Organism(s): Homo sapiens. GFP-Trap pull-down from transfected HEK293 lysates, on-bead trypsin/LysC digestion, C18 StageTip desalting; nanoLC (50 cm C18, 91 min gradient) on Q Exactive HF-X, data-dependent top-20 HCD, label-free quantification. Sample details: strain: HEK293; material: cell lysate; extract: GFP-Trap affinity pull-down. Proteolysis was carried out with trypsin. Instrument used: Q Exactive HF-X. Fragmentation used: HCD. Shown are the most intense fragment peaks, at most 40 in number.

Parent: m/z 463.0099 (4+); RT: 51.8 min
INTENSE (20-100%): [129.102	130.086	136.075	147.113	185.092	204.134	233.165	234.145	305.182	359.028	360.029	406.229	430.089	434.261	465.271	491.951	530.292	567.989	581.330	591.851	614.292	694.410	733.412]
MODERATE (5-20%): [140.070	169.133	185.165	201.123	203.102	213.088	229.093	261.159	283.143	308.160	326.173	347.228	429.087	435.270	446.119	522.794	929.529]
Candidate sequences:
* FLDIRLTKDNNLTTGK (confidence 90%)
Calculated monoisotopic mass: 1848.0105 Da | Error: -0.0 ppm | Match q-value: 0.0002 | Protein match: CTP synthase 1 (CTPS1, P17812) | Precursor neutral mass: 1848.010 Da | Order not shown by the fragments: I4-L12
Assigned peaks:
ion	m/z
y1-H2O	129.102
y1-NH3	130.086
y1	147.113
y2	204.134
a2	233.165
b2	261.159
y3	305.182
y4	406.229
y13 3+	491.951
y14 3+	530.292
y15 3+	567.989